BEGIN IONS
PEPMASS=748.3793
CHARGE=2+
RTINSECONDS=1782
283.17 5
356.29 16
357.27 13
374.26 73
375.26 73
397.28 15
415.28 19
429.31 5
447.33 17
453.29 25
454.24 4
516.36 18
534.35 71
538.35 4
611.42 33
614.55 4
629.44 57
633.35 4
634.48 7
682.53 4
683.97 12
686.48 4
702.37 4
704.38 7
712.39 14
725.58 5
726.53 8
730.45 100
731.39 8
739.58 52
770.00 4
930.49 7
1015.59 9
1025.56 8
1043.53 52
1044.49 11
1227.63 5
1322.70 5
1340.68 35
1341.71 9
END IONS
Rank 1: EVSTRENNLPSLH, 99%
PTMs: none; Calculated mass: 1494.7427 Da; Precursor mass error: +0.9 ppm; Intensity explained: 32%; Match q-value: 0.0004; Protein match: Protocadherin-12 (PCDH12, Q9NPG4); Species: Homo sapiens; Termini: one end was not made by the enzyme; Stretches of unproven order: S3-E6
Annotated peaks: 356.29 -> y3, 453.29 -> y4, 454.24 -> y4 13C, 614.55 -> b11^2+, 634.48 -> y11^2+, 683.97 -> y12^2+, 702.37 -> b6, 739.58 -> precursor-H2O^2+, 930.49 -> b8, 1015.59 -> a9, 1025.56 -> b9-H2O, 1043.53 -> b9, 1044.49 -> b9 13C, 1227.63 -> b11, 1322.70 -> b12-H2O, 1340.68 -> b12, 1341.71 -> b12 13C

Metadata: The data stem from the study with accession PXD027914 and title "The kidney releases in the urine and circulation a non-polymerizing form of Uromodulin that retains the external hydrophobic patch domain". Organism: Homo sapiens. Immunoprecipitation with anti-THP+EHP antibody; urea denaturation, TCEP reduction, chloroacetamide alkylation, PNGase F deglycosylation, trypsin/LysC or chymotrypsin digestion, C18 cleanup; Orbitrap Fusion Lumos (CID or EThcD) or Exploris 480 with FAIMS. Recorded for this sample: method: Orbitrap Fusion Lumos, chymotrypsin digest, CID. The peptides come from proteins digested with chymotrypsin. Fragmentation | CID. Low-resolution MS/MS; allow 0.5 m/z on fragment masses.